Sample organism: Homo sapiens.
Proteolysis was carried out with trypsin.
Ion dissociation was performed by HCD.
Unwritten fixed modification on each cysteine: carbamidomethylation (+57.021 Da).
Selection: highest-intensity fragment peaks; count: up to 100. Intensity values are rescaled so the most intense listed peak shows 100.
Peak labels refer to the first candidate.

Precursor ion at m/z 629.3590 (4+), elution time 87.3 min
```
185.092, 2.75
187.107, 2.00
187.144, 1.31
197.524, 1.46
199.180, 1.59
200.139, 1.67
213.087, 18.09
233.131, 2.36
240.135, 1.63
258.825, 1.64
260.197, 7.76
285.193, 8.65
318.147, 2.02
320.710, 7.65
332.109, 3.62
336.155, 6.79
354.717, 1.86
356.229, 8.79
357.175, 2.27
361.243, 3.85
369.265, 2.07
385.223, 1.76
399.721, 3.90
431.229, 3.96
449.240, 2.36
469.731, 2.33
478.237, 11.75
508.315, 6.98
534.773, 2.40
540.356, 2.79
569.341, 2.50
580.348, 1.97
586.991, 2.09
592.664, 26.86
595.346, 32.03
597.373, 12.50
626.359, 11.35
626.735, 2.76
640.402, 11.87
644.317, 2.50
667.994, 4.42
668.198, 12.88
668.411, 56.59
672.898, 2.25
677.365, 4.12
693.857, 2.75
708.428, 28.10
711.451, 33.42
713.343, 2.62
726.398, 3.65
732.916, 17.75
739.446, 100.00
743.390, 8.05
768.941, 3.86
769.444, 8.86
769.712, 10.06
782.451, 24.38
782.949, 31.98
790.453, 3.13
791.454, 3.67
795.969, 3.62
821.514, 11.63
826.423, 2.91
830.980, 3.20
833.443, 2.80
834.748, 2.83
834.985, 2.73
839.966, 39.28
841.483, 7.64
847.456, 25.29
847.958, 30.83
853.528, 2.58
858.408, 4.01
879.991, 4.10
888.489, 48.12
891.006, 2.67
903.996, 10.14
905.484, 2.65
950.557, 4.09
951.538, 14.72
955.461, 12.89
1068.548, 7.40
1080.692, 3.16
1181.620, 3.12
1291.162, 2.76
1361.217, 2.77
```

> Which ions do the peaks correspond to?
y2 +IK = 260.197 | y3 +T = 361.243 | y4 +F = 508.315 | y5 +S = 595.346 | y6 +L = 708.428 | y6^2+ = 354.717 | y7 +I = 821.514 | y8 +E = 950.557 | y11^2+ +MGI = 626.359 | y13^2+ +GR = 732.916 | y14^2+ +V = 782.451 | y15^2+ +D = 839.966 | y16^2+ +P = 888.489 | y16^3+ = 592.664 | b3 +LVR = 369.265 | b5 +EV = 597.373 | b6 +A = 668.411 | b7 +A = 739.446 | b9 +PD = 951.538 | b14^2+ = 726.398 | b16^2+ +IE = 847.456 | b17^2+ +I = 903.996 | b5-NH3 = 580.348 | a7 = 711.451 | internal PD-CO = 185.092 | internal PD = 213.087 | internal AAP = 240.135 | internal SFT-H2O = 318.147 | internal SFT = 336.155 | internal VRE = 385.223 | internal LSFT = 449.240 | y14^2+ isotope = 782.949 | b16^2+ isotope = 847.958

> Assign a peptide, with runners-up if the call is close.
LVREVAAPDVGRMGIEILSFTIK (almost certain, 99%)

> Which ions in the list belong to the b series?
b3, b5, b6, b7, b9, b14, b16 and b17.

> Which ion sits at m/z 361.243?
Identity of m/z 361.243: y3 - the last 3 residues (TIK), charge 1+.

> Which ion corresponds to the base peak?
The ion at m/z 739.446 is b7, corresponding to the first 7 residues (LVREVAA), charge 1+.

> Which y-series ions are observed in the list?
y2, y3, y4, y5, y6, y7, y8, y11, y13, y14, y15 and y16.